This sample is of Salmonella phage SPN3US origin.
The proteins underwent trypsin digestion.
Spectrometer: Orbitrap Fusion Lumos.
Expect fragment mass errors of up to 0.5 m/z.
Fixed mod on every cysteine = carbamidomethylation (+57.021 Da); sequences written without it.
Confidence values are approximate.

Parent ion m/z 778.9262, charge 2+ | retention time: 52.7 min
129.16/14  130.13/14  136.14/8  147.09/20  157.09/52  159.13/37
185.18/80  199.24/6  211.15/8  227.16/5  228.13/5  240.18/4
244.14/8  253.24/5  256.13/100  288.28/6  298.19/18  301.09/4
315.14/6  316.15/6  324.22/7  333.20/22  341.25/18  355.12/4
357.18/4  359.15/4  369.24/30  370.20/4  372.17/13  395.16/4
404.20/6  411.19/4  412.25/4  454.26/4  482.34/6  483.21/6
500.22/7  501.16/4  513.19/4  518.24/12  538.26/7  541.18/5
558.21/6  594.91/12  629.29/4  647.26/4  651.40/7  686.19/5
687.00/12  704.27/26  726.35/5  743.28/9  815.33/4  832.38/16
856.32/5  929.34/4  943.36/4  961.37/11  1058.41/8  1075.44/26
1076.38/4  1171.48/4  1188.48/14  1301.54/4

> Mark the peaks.
y1 at 147.09 | y2 at 333.20 | y3 at 404.20 | y4 at 518.24 | y5 at 647.26 | y6 at 704.27 | y7 at 832.38 | y8 at 961.37 | y9 at 1075.44 | y9^2 at 538.26 | y10 at 1188.48 | y10^2 at 594.91 | y11^2 at 651.40 | y12^2 at 687.00 | y13^2 at 743.28 | b2 at 185.18 | b3 at 256.13 | b4 at 369.24 | b5 at 482.34 | y1-H2O at 129.16 | y1-NH3 at 130.13 | y2-H2O at 315.14 | y4-H2O at 500.22 | y5-H2O at 629.29 | y6-H2O at 686.19 | y7-NH3 at 815.33 | y8-H2O at 943.36 | y9-NH3 at 1058.41 | y10-NH3 at 1171.48 | a2 at 157.09 | a3 at 228.13 | a4 at 341.25 | a5 at 454.26 | imm W at 159.13 | b4 13C at 370.20 | y9 13C at 1076.38

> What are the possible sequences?
ALALLNEKGENAWK
P(correct): 99%
Also possible: none found